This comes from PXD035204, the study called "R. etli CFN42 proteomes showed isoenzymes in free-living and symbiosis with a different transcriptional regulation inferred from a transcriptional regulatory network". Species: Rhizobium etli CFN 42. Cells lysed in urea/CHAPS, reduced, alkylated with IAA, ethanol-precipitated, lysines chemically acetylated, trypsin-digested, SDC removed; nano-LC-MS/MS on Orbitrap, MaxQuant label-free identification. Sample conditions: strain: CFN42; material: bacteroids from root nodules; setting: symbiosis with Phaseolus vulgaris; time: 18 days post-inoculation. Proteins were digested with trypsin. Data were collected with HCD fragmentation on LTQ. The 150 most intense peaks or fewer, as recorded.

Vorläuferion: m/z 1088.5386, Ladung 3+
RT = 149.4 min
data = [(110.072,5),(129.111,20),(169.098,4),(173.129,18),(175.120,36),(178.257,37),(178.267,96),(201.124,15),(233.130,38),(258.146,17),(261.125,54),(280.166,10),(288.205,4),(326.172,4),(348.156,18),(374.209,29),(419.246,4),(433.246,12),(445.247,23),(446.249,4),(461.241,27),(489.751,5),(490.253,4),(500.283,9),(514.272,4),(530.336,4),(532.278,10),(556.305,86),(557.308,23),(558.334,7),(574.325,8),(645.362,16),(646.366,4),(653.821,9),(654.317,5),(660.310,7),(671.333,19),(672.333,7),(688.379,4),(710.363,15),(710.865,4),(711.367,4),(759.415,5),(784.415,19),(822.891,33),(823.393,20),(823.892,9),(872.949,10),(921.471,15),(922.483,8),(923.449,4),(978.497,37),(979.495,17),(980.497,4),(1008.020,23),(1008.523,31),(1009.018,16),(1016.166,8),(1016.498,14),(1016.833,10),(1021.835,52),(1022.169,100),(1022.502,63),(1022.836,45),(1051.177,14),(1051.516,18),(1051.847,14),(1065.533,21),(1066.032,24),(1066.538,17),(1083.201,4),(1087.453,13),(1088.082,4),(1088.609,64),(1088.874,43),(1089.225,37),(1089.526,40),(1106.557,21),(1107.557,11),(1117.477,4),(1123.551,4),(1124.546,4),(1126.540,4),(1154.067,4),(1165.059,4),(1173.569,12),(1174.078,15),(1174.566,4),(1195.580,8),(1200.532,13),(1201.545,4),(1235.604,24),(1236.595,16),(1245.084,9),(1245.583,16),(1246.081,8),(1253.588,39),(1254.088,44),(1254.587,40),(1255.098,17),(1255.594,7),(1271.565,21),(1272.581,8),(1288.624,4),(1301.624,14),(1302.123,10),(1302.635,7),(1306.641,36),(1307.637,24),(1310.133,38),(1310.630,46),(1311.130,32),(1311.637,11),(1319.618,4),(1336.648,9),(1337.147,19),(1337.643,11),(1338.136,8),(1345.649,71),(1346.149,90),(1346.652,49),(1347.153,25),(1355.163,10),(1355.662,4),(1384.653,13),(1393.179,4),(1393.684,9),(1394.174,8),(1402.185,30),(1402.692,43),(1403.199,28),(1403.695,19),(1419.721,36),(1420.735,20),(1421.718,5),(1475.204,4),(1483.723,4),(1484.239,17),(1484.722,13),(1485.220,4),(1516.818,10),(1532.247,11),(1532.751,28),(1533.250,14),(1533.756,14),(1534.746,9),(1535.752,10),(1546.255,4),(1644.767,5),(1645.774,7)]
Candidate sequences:
#1 LSPYLALC(+57.02)TDDRNPLDIAEQGHLDHMIR, firm
Mods: carbamidomethylation on C8
Molecular formula: C140H223N41O45S2
Theoretical neutral mass: 3262.5863 Da
Precursor error: +2.3 ppm
Intensity explained: 72%
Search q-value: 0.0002
Taxon: Rhizobium etli
Neutral mass: 3262.594 Da
Order not shown by the fragments: L1-S2, T9-D10, R12-N13, P14-D16
Peak identities: 175.12 y1; 288.21 y2; 419.25 y3; 556.31 y4; 671.33 y5; 784.42 y6; 921.47 y7; 978.50 y8; 489.75 y8 2+; 1106.56 y9; 1235.60 y10; 1306.64 y11; 653.82 y11 2+; 1419.72 y12; 710.36 y12 2+; 872.95 y15 2+; 1008.02 y17 2+; 1065.53 y18 2+; 1173.57 y20 2+; 1253.59 y21 2+; 1310.13 y22 2+; 1345.65 y23 2+; 1402.19 y24 2+; 1483.72 y25 2+; 1532.25 y26 2+; 1021.84 y26 3+; 201.12 b2; 461.24 b4; 574.33 b5; 645.36 b6; 1288.62 y11-H2O; 1165.06 y20-NH3 2+; 1245.08 y21-NH3 2+; 1301.62 y22-NH3 2+; 1336.65 y23-H2O 2+; 1393.18 y24-H2O 2+; 1393.68 y24-NH3 2+; 1475.20 y25-NH3 2+; 280.17 b3-H2O; 173.13 a2; 433.25 a4; 233.13 internal-PY-CO; 261.13 internal-PY; 326.17 internal-PLD; 348.16 internal-SPY; 374.21 internal-PYL; 445.25 internal-PYLA; 558.33 internal-PYLAL; 110.07 imm H; 446.25 internal-PYLA iso1; 490.25 y8 2+ iso1; 557.31 y4 iso1; 646.37 b6 iso1; 672.33 y5 iso1; 710.87 y12 2+ iso1; 711.37 y12 2+ iso2; 979.50 y8 iso1; 980.50 y8 iso2; 1008.52 y17 2+ iso1; 1009.02 y17 2+ iso2; 1022.17 y26 3+ iso1; 1022.50 y26 3+ iso2; 1022.84 y26 3+ iso3; 1066.03 y18 2+ iso1; 1066.54 y18 2+ iso2; 1107.56 y9 iso1; 1174.08 y20 2+ iso1; 1245.58 y21-NH3 2+ iso1; 1246.08 y21-NH3 2+ iso2; 1254.09 y21 2+ iso1; 1254.59 y21 2+ iso2; 1255.10 y21 2+ iso3; 1302.12 y22-NH3 2+ iso1; 1302.64 y22-NH3 2+ iso2; 1307.64 y11 iso1; 1310.63 y22 2+ iso1; 1311.13 y22 2+ iso2; 1311.64 y22 2+ iso3; 1337.15 y23-H2O 2+ iso1; 1337.64 y23-H2O 2+ iso2; 1338.14 y23-H2O 2+ iso3; 1346.15 y23 2+ iso1; 1346.65 y23 2+ iso2; 1347.15 y23 2+ iso3; 1394.17 y24-NH3 2+ iso1; 1402.69 y24 2+ iso1; 1403.20 y24 2+ iso2; 1403.70 y24 2+ iso3; 1420.74 y12 iso1; 1532.75 y26 2+ iso1; 1533.25 y26 2+ iso2; 1533.76 y26 2+ iso3